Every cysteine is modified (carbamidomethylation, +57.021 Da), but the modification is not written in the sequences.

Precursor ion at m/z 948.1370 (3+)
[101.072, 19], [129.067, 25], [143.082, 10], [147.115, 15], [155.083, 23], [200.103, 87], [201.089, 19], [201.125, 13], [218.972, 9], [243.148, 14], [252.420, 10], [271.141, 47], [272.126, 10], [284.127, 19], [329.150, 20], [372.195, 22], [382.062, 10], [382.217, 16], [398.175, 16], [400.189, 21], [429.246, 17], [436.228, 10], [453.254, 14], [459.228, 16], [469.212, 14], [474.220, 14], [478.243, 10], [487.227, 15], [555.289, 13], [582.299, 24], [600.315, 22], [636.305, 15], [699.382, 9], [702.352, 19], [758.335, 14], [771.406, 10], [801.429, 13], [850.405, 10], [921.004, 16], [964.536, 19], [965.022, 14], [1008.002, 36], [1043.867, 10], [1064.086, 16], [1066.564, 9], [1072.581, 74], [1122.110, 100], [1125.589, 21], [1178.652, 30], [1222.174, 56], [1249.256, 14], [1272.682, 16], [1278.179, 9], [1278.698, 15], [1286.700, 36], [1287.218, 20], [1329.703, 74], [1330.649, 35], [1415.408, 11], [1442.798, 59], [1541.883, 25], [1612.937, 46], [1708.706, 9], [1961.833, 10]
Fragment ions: 200.103 -> b3; 271.141 -> b4; 1008.002 -> y19++; 129.067 -> b2; 582.299 -> b7-H2O; 400.189 -> b5; 101.072 -> a2; 487.227 -> b6; 147.115 -> y1; 243.148 -> a4; 469.212 -> b6-H2O; 201.125 -> y2-NH3; 272.126 -> int(AAE); 771.406 -> y14++; 699.382 -> b8
Putative peptide: GAAAESLVESSEVAVIGFFKDVESDSAK
Estimated confidence: 0.90
Formula: C124H196N30O46 | Precursor error: -1.0 ppm | Intensity explained: 25% | Protein: Protein disulfide-isomerase (P4HB, P07237) | Neutral mass: 2841.389 Da | Stretches of unproven order: G1-A2, L7-V8, S10-A14, V15-A27

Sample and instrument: The analysed material came from Homo sapiens. Frag. method: HCD.